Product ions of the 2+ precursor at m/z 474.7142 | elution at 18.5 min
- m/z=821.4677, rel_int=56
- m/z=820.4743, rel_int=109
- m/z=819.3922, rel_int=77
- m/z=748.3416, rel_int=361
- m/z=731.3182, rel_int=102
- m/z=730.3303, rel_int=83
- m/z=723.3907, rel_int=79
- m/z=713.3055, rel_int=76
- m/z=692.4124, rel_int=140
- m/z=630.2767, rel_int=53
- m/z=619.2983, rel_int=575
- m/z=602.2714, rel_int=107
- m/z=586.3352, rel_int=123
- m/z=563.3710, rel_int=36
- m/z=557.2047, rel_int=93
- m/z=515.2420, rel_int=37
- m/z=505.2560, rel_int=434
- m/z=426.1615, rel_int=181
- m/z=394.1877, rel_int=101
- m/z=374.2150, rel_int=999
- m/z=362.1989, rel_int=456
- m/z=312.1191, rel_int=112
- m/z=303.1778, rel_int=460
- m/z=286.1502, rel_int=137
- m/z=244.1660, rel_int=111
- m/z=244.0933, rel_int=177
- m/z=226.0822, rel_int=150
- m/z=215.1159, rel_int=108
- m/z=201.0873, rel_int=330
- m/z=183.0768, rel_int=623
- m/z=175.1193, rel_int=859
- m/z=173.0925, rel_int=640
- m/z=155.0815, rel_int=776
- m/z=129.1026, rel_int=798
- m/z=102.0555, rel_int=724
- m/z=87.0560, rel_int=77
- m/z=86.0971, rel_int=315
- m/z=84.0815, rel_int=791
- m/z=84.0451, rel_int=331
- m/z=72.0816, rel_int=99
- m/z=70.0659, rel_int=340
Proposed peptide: EAENMAQR
Confidence in the match: 99%
Not ruled out: n/a
Modified residues: none
Monoisotopic mass: 947.4131 Da
Share of listed intensity explained: 62%
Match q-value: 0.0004
Precursor neutral mass: 947.414 Da
Assigned peaks: 374.2150 -> y3, 175.1193 -> y1, 102.0555 -> a1, 173.0925 -> a2, 183.0768 -> b2-18, 619.2983 -> y5, 303.1778 -> y2, 505.2560 -> y4, 748.3416 -> y6, 84.0451 -> immonium E-18, 201.0873 -> b2, 426.1615 -> b4-18, 244.0933 -> internal EN, 226.0822 -> internal EN-18, 286.1502 -> y2-17, 312.1191 -> b3-18, 602.2714 -> y5-17, 731.3182 -> y6-17, 557.2047 -> b5-18, 730.3303 -> y6-18, 87.0560 -> immonium N

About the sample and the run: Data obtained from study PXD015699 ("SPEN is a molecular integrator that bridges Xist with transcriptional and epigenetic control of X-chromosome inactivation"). Species: Mus musculus. Sample details: material: nuclear extract; extract: GFP-trap immunoprecipitate. The digest was prepared with trypsin. Fragment spectra were generated by HCD and measured on Q Exactive HF-X.